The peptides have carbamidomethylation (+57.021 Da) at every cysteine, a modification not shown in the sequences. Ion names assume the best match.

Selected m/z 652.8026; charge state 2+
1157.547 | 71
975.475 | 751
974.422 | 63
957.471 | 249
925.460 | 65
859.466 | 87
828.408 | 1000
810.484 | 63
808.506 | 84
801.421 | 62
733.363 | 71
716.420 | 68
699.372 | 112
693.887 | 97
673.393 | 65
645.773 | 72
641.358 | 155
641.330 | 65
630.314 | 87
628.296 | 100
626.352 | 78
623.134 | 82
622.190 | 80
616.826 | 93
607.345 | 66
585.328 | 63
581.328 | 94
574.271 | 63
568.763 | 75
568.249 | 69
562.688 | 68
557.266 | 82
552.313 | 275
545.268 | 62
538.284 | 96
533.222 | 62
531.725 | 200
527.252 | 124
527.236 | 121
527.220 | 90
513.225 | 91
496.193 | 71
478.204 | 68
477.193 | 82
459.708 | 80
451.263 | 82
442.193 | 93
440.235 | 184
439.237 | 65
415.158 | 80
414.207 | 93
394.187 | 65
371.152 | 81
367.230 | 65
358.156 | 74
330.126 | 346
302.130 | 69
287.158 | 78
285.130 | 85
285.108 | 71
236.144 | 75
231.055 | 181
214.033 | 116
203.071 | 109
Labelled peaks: a3 at 302.130; b3 at 330.126; SIHI internal at 451.263; b4 at 477.193; y4 at 527.252; y7 at 828.408; y8-H2O at 957.471; y8 at 975.475; b10 at 1157.547
Putative IDs:
1. DDVFTSIHIEE 65%

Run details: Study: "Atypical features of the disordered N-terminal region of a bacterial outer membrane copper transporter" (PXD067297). The sample analysed here came from Caulobacter vibrioides NA1000. Recorded for this sample: strain: NA1000; medium: PYE. Protease: trypsin. The instrument was timsTOF Pro.